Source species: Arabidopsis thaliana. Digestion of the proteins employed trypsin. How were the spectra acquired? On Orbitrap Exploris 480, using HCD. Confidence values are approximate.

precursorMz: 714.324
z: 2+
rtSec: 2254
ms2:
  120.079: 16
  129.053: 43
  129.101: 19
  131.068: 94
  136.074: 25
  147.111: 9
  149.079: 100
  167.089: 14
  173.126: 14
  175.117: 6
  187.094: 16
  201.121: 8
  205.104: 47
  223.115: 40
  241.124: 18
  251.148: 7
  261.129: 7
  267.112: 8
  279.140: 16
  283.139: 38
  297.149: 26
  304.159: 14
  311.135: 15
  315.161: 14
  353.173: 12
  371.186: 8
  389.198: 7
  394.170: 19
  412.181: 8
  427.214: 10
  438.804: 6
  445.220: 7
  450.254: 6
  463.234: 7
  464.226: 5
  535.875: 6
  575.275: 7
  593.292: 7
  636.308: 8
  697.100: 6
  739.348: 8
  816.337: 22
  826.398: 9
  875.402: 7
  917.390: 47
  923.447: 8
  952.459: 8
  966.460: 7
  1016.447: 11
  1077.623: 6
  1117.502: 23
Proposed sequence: YFTVTGENPDER, probability 0.99
Modifications: none
Calculated mass: 1426.6365 Da
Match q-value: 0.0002
Measured neutral mass: 1426.633 Da
Residues the ladder does not order: Y1-F2, G6-D10
Peak identities:
F immonium: 120.079
Y immonium: 136.074
y1: 175.117
a2: 283.139
y2: 304.159
b2: 311.135
b3-H2O: 394.170
b3: 412.181
y7: 816.337
y8: 917.390
y9: 1016.447
y10: 1117.502